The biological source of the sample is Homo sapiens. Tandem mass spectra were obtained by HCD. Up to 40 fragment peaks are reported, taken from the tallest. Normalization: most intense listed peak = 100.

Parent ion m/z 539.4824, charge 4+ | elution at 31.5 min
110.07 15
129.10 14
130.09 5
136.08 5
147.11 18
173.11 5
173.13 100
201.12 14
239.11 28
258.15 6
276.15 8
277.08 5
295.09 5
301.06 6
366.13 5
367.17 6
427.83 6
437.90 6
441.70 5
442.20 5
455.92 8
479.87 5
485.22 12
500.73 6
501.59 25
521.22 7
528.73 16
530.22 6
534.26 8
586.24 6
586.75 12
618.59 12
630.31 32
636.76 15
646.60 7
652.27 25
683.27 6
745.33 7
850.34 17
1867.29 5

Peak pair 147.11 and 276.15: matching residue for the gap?
The gap comes to 129.04. The residue that fits is glutamate (E), residue mass 129.04.

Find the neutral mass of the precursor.
2153.900 Da = 4 × (m/z − 1.00728).

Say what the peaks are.
110.07 = imm. H | 129.10 = y1-H2O | 130.09 = y1-NH3 | 147.11 = y1 | 173.13 = a2 | 201.12 = b2 | 239.11 = TH internal | 258.15 = y2-H2O | 276.15 = y2 | 367.17 = THQ internal | 441.70 = y7 2+ | 442.20 = b8 2+ | 485.22 = y8 2+ | 528.73 = y9 2+ | 530.22 = y14 3+ | 586.24 = y10 2+ | 618.59 = y16 3+ | 630.31 = y5 | 636.76 = y11 2+ | 652.27 = y17 3+ | 745.33 = y6 | 850.34 = y15-NH3 2+

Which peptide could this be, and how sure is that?
1. SLTHQSNDTDSSHDPQEEK	very high, 99%

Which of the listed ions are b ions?
b2 and b8.

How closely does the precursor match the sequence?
-4.3 ppm, based on a calculated m/z of 539.4847.

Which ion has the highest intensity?
The identity of the m/z 173.13 peak is a2: the first 2 residues (SL), charge 1+, minus CO.